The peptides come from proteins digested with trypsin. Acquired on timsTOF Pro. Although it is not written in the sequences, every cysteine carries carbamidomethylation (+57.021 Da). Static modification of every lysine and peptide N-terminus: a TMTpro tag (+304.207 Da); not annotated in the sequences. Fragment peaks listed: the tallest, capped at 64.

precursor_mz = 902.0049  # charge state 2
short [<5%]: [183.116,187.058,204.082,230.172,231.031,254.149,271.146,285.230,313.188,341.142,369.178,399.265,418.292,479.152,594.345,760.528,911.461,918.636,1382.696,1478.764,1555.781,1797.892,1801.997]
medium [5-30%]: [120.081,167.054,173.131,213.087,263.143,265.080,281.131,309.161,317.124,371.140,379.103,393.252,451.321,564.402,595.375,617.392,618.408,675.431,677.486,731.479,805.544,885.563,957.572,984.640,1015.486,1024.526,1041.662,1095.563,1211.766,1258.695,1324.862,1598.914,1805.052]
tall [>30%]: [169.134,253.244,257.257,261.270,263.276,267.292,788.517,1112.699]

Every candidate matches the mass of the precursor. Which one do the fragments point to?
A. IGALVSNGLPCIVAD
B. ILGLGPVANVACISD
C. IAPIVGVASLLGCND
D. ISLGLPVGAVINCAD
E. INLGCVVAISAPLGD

It's D: ISLGLPVGAVINCAD.

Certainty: very high, 99%
Peak annotations: 479.152 y4 | 1015.486 y10 | 418.292 b1 | 618.408 b3 | 675.431 b4 | 788.517 b5 | 885.563 b6 | 984.640 b7 | 1041.662 b8 | 1112.699 b9 | 1211.766 b10 | 1324.862 b11 | 1598.914 b13 | 254.149 int PVG